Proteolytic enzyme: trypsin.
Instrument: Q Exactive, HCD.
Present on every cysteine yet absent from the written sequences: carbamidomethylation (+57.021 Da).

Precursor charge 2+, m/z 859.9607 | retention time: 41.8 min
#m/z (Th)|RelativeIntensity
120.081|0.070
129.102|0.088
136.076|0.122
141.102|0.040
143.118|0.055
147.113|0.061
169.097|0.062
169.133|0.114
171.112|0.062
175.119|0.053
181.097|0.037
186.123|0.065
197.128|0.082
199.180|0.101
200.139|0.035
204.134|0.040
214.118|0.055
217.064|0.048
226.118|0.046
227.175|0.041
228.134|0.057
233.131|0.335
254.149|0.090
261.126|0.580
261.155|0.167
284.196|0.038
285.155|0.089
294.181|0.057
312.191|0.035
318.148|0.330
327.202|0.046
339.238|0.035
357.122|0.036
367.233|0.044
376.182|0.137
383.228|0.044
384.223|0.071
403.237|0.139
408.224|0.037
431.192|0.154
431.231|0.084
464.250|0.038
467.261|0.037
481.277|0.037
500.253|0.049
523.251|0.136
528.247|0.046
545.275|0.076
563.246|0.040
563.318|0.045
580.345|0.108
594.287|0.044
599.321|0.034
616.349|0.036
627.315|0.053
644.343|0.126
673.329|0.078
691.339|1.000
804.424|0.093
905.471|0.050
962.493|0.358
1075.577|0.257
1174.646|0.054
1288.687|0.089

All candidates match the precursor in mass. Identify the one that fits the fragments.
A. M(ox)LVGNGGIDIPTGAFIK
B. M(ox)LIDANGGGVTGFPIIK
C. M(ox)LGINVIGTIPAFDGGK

C fits best.

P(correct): 99%
Marked peaks:
- immonium F, 120.081
- y1-H2O, 129.102
- int. PA-CO, 141.102
- int. LG-CO, 143.118
- y1, 147.113
- int. PA, 169.097
- int. LG, 171.112
- y2-H2O, 186.123
- b2-CH4SO, 197.128
- int. IN-CO, 200.139
- y2, 204.134
- int. NV, 214.118
- int. IN, 228.134
- a2, 233.131
- b3-CH4SO, 254.149
- b2, 261.126
- y3, 261.155
- int. LGI, 284.196
- int. GIN, 285.155
- int. TIP-H2O, 294.181
- int. TIP, 312.191
- b3, 318.148
- int. INV, 327.202
- b4-CH4SO, 367.233
- y4, 376.182
- int. TIPA, 383.228
- int. GINV, 384.223
- a4, 403.237
- int. PAFD, 431.192
- b4, 431.231
- b5-CH4SO, 481.277
- y5, 523.251
- b5-NH3, 528.247
- b5, 545.275
- b6-CH4SO, 580.345
- y6, 594.287
- a6, 616.349
- b6-NH3, 627.315
- b6, 644.343
- y7-H2O, 673.329
- y7, 691.339
- y8, 804.424
- y9, 905.471
- y10, 962.493
- y11, 1075.577
- y12, 1174.646
- y13, 1288.687